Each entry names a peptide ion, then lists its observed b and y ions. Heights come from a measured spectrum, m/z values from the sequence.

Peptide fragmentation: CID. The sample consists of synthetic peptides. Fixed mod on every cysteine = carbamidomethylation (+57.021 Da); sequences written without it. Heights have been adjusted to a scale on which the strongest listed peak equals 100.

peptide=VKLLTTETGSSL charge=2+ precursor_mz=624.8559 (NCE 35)
219.134 : 16 y2; 228.171 : 13 b2; 306.166 : 3 y3; 328.721 : 3 b6²⁺; 341.255 : 9 b3; 363.187 : 5 y4
393.242 : 2 b7²⁺; 443.766 : 4 b8²⁺; 454.339 : 54 b4; 464.235 : 43 y5; 472.277 : 7 b9²⁺; 515.793 : 6 b10²⁺
555.386 : 44 b5; 559.309 : 100 b11²⁺; 575.322 : 28 y11²⁺; 593.278 : 61 y6; 656.434 : 31 b6; 694.325 : 50 y7
785.477 : 47 b7; 795.373 : 94 y8; 886.524 : 37 b8; 908.457 : 16 y9; 943.546 : 18 b9; 1021.541 : 44 y10
1030.578 : 51 b10; 1117.610 : 13 b11; 1149.636 : 3 y11

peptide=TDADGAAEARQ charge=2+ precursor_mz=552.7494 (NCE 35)
217.082 : 12 b2; 288.119 : 7 b3; 303.178 : 20 y2; 374.215 : 53 y3; 403.146 : 22 b4; 409.194 : 6 y8²⁺
444.712 : 39 y9²⁺; 460.167 : 9 b5; 479.715 : 16 b10²⁺; 502.226 : 3 y10²⁺; 503.257 : 69 y4; 531.205 : 49 b6
574.294 : 100 y5; 602.242 : 19 b7; 645.331 : 20 y6; 702.353 : 44 y7; 731.284 : 18 b8; 802.321 : 16 b9
817.380 : 23 y8; 888.417 : 28 y9; 958.422 : 43 b10

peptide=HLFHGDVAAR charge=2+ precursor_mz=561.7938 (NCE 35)
175.119 : 2 y1; 251.150 : 40 b2; 317.193 : 2 y3; 363.188 : 6 y7²⁺; 398.219 : 11 b3; 416.262 : 22 y4
436.722 : 5 y8²⁺; 439.219 : 2 b8²⁺; 474.738 : 2 b9²⁺; 493.264 : 18 y9²⁺; 531.289 : 5 y5; 535.278 : 8 b4
588.310 : 18 y6; 707.326 : 16 b6; 725.369 : 35 y7; 806.394 : 2 b7; 872.437 : 100 y8; 948.469 : 4 b9
985.521 : 6 y9

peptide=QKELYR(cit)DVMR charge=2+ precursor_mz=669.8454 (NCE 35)
257.161 : 1 b2; 306.159 : 2 y2; 331.679 : 6 b5²⁺; 386.203 : 3 b3; 405.228 : 11 y3; 499.287 : 1 b4
520.255 : 25 y4; 605.816 : 2 y9²⁺; 662.351 : 100 b5; 677.340 : 5 y5; 840.403 : 11 y6; 934.463 : 4 b7
953.487 : 7 y7; 1033.531 : 1 b8; 1082.530 : 14 y8; 1164.572 : 2 b9

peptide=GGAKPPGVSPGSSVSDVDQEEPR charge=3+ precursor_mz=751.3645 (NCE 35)
254.648 : 1 b6²⁺; 272.172 : 30 y2; 314.182 : 4 b4; 376.208 : 2 b9²⁺; 401.214 : 16 y3; 411.235 : 2 b5
436.709 : 2 y7²⁺; 453.246 : 2 b11²⁺; 496.762 : 9 b12²⁺; 508.288 : 1 b6; 530.257 : 16 y4; 537.739 : 7 y9²⁺
540.278 : 9 b13²⁺; 565.309 : 2 b7; 587.273 : 5 y10²⁺; 589.812 : 44 b14²⁺; 630.789 : 7 y11²⁺; 633.328 : 24 b15²⁺
658.315 : 16 y5; 664.378 : 23 b8; 674.305 : 3 y12²⁺; 690.841 : 21 b16²⁺; 740.376 : 31 b17²⁺; 773.342 : 50 y6
794.858 : 13 y15²⁺; 797.889 : 9 b18²⁺; 844.392 : 6 y16²⁺; 848.462 : 3 b10; 861.918 : 15 b19²⁺; 872.411 : 19 y7
872.903 : 9 y17²⁺; 905.484 : 3 b11; 921.429 : 1 y18²⁺; 926.440 : 28 b20²⁺; 969.956 : 13 y19²⁺; 987.438 : 30 y8
990.961 : 81 b21²⁺; 992.516 : 31 b12; 1034.003 : 2 y20²⁺; 1039.487 : 3 b22²⁺; 1074.470 : 100 y9; 1079.548 : 4 b13
1173.538 : 10 y10; 1178.616 : 5 b14; 1260.570 : 5 y11; 1404.624 : 1 y13; 1501.677 : 1 y14

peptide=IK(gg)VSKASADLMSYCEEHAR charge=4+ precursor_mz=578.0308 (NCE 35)
175.119 : 2 y1; 192.111 : 1 y3²⁺; 214.438 : 3 y5³⁺; 224.146 : 1 b5³⁺; 228.152 : 1 b3²⁺; 246.156 : 25 y2
247.825 : 5 b6³⁺; 256.632 : 2 y4²⁺; 267.782 : 1 y6³⁺; 276.836 : 1 b7³⁺; 300.515 : 2 b8³⁺; 321.154 : 1 y5²⁺
322.136 : 1 y7³⁺; 335.716 : 2 b5²⁺; 338.857 : 2 b9³⁺; 351.147 : 2 y8³⁺; 356.229 : 17 b2; 371.235 : 8 b6²⁺
376.552 : 1 b10³⁺; 383.215 : 20 y3; 394.827 : 2 y9³⁺; 401.169 : 16 y6²⁺; 414.751 : 10 b7²⁺; 420.232 : 2 b11³⁺
432.522 : 3 y10³⁺; 449.243 : 4 b12³⁺; 450.269 : 11 b8²⁺; 455.298 : 14 b3; 470.864 : 5 y11³⁺; 482.701 : 23 y7²⁺
494.543 : 3 y12³⁺; 503.597 : 3 b13³⁺; 507.783 : 29 b9²⁺; 512.258 : 22 y4; 523.554 : 5 y13³⁺; 526.217 : 53 y8²⁺
542.330 : 16 b4; 547.233 : 8 y14³⁺; 556.941 : 4 b14³⁺; 564.325 : 70 b10²⁺; 589.931 : 12 y15³⁺; 591.737 : 40 y9²⁺
599.955 : 2 b15³⁺; 618.942 : 14 y16³⁺; 629.845 : 16 b11²⁺; 641.300 : 37 y5; 642.969 : 3 b16³⁺; 648.279 : 35 y10²⁺
651.965 : 100 y17³⁺; 670.425 : 10 b5; 673.361 : 25 b12²⁺; 688.656 : 9 b17³⁺; 705.792 : 48 y11²⁺; 712.335 : 4 b18³⁺
732.677 : 32 y18³⁺; 741.462 : 38 b6; 754.893 : 7 b13²⁺; 784.827 : 36 y13²⁺; 801.331 : 29 y6; 820.346 : 29 y14²⁺
828.494 : 4 b7; 834.908 : 3 b14²⁺; 884.393 : 3 y15²⁺; 899.531 : 4 b8; 927.909 : 4 y16²⁺; 964.394 : 10 y7
977.443 : 1 y17²⁺; 1014.558 : 3 b9; 1051.426 : 13 y8; 1127.642 : 1 b10; 1182.467 : 2 y9

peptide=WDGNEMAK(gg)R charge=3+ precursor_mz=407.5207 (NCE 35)
175.119 : 10 y1; 209.132 : 3 y2²⁺; 244.651 : 15 y3²⁺; 302.114 : 12 b2; 310.171 : 27 y4²⁺; 359.135 : 3 b3
374.692 : 5 y5²⁺; 417.257 : 40 y2; 431.714 : 5 y6²⁺; 460.224 : 44 y7²⁺; 473.178 : 2 b4; 488.294 : 100 y3
517.738 : 32 y8²⁺; 602.221 : 35 b5; 619.334 : 11 y4; 733.261 : 5 b6

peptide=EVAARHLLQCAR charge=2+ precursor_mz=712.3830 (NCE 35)
389.222 : 7 b7²⁺; 406.187 : 7 y3; 445.764 : 4 b8²⁺; 449.240 : 7 y7²⁺; 509.793 : 9 b9²⁺; 527.294 : 24 b5
534.245 : 13 y4; 562.809 : 7 y9²⁺; 589.809 : 15 b10²⁺; 598.327 : 11 y10²⁺; 625.327 : 4 b11²⁺; 647.329 : 100 y5
664.353 : 7 b6; 760.413 : 33 y6; 777.437 : 13 b7; 890.521 : 17 b8; 897.472 : 72 y7; 1018.579 : 15 b9
1178.610 : 7 b10; 1249.647 : 17 b11

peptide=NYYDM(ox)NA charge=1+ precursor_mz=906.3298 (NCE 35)
278.114 : 3 b2; 351.133 : 18 y3; 441.177 : 12 b3; 466.160 : 42 y4; 556.204 : 10 b4; 629.224 : 100 y5
703.239 : 67 b5; 792.287 : 34 y6; 817.282 : 81 b6

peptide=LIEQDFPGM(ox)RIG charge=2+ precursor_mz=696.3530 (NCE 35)
227.175 : 3 b2; 323.671 : 1 y6²⁺; 345.224 : 7 y3; 356.218 : 4 b3; 484.277 : 3 b4; 492.260 : 3 y4
518.748 : 2 y9²⁺; 549.281 : 7 y5; 583.269 : 18 y10²⁺; 599.304 : 15 b5; 602.295 : 30 b10²⁺; 639.811 : 3 y11²⁺
646.334 : 100 y6; 658.837 : 57 b11²⁺; 746.372 : 28 b6; 793.403 : 26 y7; 843.425 : 2 b7; 908.429 : 14 y8
1036.488 : 13 y9; 1047.482 : 7 b9; 1165.531 : 11 y10; 1203.583 : 2 b10